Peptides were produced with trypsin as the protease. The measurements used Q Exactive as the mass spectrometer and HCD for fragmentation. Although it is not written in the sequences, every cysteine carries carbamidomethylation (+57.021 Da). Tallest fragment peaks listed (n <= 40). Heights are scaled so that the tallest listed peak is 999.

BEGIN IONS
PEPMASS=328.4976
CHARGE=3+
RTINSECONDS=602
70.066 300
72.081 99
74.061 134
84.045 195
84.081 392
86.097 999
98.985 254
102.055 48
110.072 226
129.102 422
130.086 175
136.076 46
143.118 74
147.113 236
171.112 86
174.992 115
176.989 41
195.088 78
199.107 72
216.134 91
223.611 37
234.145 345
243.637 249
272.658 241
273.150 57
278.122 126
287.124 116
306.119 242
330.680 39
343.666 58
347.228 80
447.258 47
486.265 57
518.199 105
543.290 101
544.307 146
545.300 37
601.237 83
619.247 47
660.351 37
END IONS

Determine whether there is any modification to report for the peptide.
No, nothing to report.

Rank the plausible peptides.
EGHPDTLSK
Chance of being right: 0.99
Alternatives: n/a

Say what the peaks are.
147.11: y1, 74.06: y1²⁺, 234.15: y2, 347.23: y3, 660.35: y6, 330.68: y6²⁺, 129.10: y1-H2O, 130.09: y1-NH3, 216.13: y2-H2O, 273.15: y5-H2O²⁺, 306.12: b3-H2O, 518.20: b5-H2O, 619.25: b6-H2O, 102.06: a1, 195.09: internal GH, 70.07: imm P, 84.05: imm E-H2O, 84.08: imm K-NH3, 86.10: imm L/I, 110.07: imm H

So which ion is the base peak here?
m/z: 86.097 | Ion: imm L/I | Description: the immonium ion of leucine or isoleucine

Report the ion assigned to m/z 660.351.
Ion: y6. m/z: 660.351. Corresponds to the last 6 residues (PDTLSK), charge 1+.